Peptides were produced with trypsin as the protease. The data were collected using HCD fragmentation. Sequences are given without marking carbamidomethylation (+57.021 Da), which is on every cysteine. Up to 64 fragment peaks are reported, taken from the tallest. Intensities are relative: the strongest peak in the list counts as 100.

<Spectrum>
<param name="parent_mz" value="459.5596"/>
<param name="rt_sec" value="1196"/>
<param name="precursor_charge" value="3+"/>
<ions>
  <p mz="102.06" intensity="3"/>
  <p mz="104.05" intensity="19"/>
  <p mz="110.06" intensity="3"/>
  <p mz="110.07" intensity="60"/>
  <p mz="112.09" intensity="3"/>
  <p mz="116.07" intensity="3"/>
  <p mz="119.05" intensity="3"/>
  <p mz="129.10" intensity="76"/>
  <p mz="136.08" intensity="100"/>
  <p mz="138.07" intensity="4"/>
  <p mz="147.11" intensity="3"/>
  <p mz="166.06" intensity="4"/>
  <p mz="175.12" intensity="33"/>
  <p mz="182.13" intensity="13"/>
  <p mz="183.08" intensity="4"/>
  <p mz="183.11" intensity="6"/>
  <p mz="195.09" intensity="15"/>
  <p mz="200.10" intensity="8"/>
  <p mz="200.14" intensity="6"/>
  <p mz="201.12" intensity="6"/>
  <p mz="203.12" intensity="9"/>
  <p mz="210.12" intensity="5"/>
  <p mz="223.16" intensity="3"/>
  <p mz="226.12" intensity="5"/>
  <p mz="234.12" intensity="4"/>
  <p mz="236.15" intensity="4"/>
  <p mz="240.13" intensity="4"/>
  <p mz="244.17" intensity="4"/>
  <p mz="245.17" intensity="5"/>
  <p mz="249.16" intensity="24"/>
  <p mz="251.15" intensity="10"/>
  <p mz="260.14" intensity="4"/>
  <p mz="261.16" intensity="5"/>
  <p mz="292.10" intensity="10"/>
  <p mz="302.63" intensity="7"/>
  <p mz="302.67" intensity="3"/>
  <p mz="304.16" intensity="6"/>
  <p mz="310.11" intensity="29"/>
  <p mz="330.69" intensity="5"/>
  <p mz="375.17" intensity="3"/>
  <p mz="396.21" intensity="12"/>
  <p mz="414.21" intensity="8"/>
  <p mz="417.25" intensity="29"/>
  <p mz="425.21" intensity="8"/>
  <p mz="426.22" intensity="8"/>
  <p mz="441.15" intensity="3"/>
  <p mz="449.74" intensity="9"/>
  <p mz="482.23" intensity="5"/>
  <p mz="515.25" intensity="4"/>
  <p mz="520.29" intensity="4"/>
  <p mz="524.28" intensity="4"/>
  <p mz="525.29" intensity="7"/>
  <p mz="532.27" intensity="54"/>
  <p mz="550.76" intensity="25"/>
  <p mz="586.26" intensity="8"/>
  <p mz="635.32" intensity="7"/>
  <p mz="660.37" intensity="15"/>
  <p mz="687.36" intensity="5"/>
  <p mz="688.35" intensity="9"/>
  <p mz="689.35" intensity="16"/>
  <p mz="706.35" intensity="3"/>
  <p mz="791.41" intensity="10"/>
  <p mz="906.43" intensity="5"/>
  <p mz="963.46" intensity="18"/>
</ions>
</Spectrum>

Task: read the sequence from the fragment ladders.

The 3+ precursor ion, m/z 459.5596, has neutral mass 1375.657 Da.

In the y series, reading runs from the C-terminus and begins at water plus a proton (19.018):
y1 175.12: +156.10 = R
y2 304.16: +129.04 = E
y3 417.25: +113.09 = L/I
y4 532.27: +115.02 = D
y5 660.37: +128.10 = K
y6 791.41: +131.04 = M
y7 906.43: +115.02 = D
y8 963.46: +57.03 = G
Delta mass, final y ion to intact peptide (MH+): 413.20 = a gap, not read here

b series from the N-terminal end, starting value H+ (1.007):
b? 414.21: +413.20 = a gap, not read here
b? 586.26: +172.05 = perhaps D + G (order unknown)

Together the steps give <gap 413.20>GDMKDLER, with each open stretch written as its mass. Any L could be I.

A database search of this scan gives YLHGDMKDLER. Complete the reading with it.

- YLH: calculated 413.206, observed 413.20
Total: 1375.655 Da calculated, 1375.657 Da from the precursor.

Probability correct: 99%
Fragment annotation:
175.12,y1 +R
304.16,y2 +E
417.25,y3 +L
532.27,y4 +D
660.37,y5 +K
330.69,y5++
791.41,y6 +M
396.21,y6++
906.43,y7 +D
963.46,y8 +G
482.23,y8++
550.76,y9++ +H
414.21,b3 +YLH
586.26,b5 +GD
515.25,y4-NH3
249.16,a2
195.09,HG internal
223.16,LH-CO internal
251.15,LH internal
260.14,MK internal
310.11,HGD internal
375.17,DMK internal
102.06,immonium E
104.05,immonium M
110.07,immonium H
112.09,immonium R-NH3
136.08,immonium Y